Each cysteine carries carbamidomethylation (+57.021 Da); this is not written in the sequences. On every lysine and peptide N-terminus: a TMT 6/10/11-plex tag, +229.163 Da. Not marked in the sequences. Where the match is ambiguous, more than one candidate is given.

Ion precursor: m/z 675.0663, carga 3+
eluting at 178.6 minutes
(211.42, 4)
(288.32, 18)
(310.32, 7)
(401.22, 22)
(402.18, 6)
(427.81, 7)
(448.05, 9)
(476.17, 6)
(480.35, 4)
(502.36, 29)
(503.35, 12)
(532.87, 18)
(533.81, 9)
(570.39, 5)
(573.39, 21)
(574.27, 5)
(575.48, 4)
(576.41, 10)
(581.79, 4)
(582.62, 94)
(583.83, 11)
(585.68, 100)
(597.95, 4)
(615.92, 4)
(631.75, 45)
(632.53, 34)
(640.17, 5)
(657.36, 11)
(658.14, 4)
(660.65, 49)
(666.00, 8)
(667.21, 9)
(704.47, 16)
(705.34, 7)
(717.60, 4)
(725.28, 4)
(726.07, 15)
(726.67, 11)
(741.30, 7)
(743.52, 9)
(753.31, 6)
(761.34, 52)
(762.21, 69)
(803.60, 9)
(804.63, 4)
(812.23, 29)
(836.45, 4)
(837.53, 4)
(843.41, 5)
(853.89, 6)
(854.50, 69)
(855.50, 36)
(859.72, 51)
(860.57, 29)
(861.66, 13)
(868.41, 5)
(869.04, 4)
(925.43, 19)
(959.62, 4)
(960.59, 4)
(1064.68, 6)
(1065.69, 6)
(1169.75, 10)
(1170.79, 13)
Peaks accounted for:
288.32 y2 +LR
401.22 y3 +L
502.36 y4 +T
573.39 y5 +A
704.47 y6 +M
959.62 y9 +VVG
480.35 y9^2
1169.75 y11 +PL
585.68 y11^2
741.30 b5
854.50 b6 +I
1064.68 b8 +PL
532.87 b8^2
582.62 b9^2 +V
631.75 b10^2 +V
660.65 b11^2 +G
726.07 b12^2 +M
812.23 b14^2 +AT
925.43 b16^2 +LL
743.52 y7-H2O
576.41 y11-H2O^2
836.45 b6-H2O
859.72 b15-H2O^2
761.34 y7 or b13^2
402.18 y3 13C
503.35 y4 13C
574.27 y5 13C
705.34 y6 13C
855.50 b6 13C
Shortlist: {"EPIDGIPLVVGMATLLR": "99%"}
Mods: only the fixed ones | Molecular formula: C89[13C]4H160N21[15N]O25S | Calculated monoisotopic mass: 2022.1750 Da | Error: +1.0 ppm | Share of listed intensity explained: 69% | Protein: WASH complex subunit 5 (PAPYR_7328, A0ABQ8UDC0) | Location: 1117-1133 | Order not fixed by the main ion series: E1-G5, P7-L8

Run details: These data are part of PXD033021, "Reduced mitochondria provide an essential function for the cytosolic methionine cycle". The sample under study is from Paratrimastix pyriformis. The sample: material: cells; tmt channels: differential centrifugation subcellular fractions (LOPIT). Proteins were subjected to digestion with trypsin. Spectra from Orbitrap Fusion, fragmentation method CID. Fragment tolerance: 0.5 m/z.